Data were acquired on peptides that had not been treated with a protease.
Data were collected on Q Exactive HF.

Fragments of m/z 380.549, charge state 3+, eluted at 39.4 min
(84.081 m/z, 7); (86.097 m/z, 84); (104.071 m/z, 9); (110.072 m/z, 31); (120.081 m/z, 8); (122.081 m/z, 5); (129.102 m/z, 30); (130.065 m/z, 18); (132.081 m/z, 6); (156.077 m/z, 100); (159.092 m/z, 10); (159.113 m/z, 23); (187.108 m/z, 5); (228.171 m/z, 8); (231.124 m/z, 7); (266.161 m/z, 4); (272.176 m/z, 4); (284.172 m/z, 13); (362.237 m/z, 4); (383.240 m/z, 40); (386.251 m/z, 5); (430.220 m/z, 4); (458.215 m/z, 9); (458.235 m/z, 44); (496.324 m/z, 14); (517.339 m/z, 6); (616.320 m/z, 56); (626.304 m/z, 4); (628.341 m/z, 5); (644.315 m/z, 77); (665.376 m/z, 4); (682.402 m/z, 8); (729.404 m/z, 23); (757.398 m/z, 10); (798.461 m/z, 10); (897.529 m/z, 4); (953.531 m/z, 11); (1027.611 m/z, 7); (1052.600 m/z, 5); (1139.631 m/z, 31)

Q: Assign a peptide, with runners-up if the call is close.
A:
  SVRDWIVKH, probability 99%

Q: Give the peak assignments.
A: [(156.08, "y1 +H"), (284.17, "y2 +K"), (383.24, "y3 +V"), (496.32, "y4 +I"), (682.40, "y5 +W"), (953.53, "y7 +RD"), (1052.60, "y8 +V"), (187.11, "b2 +SV"), (458.24, "b4 +RD"), (644.32, "b5 +W"), (757.40, "b6 +I"), (266.16, "y2-H2O"), (665.38, "y5-NH3"), (626.30, "b5-H2O"), (159.11, "a2"), (616.32, "a5"), (729.40, "a6"), (1139.63, "prec"), (228.17, "int(VK)"), (458.22, "int(RDW)"), (84.08, "immonium K-NH3"), (86.10, "immonium L/I"), (110.07, "immonium H"), (159.09, "immonium W")]

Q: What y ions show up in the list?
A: y1, y2, y3, y4, y5, y7 and y8.